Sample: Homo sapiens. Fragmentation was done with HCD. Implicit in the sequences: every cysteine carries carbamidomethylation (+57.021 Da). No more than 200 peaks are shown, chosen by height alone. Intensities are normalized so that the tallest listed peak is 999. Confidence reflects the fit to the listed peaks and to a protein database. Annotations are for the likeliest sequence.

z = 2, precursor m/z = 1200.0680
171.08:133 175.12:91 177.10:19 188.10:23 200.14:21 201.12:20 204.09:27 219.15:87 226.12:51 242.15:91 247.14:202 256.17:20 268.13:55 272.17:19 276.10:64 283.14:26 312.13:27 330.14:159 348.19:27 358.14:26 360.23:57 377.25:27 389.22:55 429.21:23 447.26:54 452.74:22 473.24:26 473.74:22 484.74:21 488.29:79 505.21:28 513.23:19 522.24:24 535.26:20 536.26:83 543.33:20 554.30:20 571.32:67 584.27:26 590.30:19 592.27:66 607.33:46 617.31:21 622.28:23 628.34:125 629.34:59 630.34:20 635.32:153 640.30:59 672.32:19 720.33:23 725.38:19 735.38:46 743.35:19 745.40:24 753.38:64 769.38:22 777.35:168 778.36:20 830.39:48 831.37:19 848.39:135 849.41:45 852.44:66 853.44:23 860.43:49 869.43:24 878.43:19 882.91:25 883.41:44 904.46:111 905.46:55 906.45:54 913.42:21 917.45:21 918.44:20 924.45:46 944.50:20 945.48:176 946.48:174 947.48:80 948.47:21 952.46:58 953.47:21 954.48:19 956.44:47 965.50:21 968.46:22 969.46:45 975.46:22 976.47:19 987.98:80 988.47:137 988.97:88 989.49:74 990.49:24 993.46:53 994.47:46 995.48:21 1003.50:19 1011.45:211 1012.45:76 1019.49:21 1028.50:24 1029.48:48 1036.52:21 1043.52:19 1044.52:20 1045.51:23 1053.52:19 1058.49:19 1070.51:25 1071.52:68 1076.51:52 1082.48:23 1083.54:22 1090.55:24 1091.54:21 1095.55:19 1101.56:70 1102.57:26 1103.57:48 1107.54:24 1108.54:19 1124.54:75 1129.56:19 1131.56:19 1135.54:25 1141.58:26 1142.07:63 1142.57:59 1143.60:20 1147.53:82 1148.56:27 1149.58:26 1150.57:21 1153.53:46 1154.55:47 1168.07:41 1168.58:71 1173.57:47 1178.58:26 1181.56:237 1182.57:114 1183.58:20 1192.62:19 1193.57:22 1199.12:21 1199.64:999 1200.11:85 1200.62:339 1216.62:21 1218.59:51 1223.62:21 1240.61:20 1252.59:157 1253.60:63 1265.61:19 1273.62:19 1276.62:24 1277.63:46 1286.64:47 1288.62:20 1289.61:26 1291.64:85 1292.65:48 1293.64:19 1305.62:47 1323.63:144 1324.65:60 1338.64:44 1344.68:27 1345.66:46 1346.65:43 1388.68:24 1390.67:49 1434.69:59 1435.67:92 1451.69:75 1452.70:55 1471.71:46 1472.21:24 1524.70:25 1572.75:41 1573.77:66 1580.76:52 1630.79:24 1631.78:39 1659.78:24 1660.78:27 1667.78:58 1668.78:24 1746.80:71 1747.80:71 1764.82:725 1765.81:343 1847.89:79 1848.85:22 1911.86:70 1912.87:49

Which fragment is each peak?
330.14 y3 +HSS, 429.21 y4 +V, 592.27 y5 +Y, 720.33 y6 +Q, 777.35 y7 +G, 848.39 y8 +A, 1011.45 y9 +Y, 1124.54 y10 +L, 1181.56 y11 +G, 1252.59 y12 +A, 1323.63 y13 +A, 1451.69 y14 +Q, 1580.76 y15 +E, 1667.78 y16 +S, 1764.82 y17 +P, 882.91 y17²⁺, 1911.86 y18 +M(ox), 956.44 y18²⁺, 247.14 b2 +VF, 360.23 b3 +L, 488.29 b4 +Q, 635.32 b5 +M(ox), 948.47 b8 +PSE, 1076.51 b9 +Q, 1147.53 b10 +A, 1218.59 b11 +A, 1388.68 b13 +GL, 312.13 y3-H2O, 830.39 y8-H2O, 831.37 y8-NH3, 1305.62 y13-H2O, 1434.69 y14-NH3, 1746.80 y17-H2O, 571.32 b5-CH4SO, 617.31 b5-H2O, 1058.49 b9-H2O, 1129.56 b10-H2O, 219.15 a2, 607.33 a5, 1168.07 parent-CH4SO²⁺, 242.15 int LQ, 276.10 int QM(ox), 348.19 int LYA, 389.22 int FLQ, 513.23 int PSEQA, 536.26 int FLQM(ox), 584.27 int PSEQAA, 778.36 y7+i, 883.41 y17²⁺+i, 1012.45 y9+i, 1168.58 parent-CH4SO²⁺+i, 1182.57 y11+i, 1452.70 y14+i, 1668.78 y16+i, 1747.80 y17-H2O+i, 1765.81 y17+i, 1912.87 y18+i

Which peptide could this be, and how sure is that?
{"VFLQM(ox)PSEQAAGLYAGQYVHSS": 0.99}

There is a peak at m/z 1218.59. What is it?
The ion at m/z 1218.59 is b11, corresponding to the first 11 residues (VFLQMPSEQAA), charge 1+.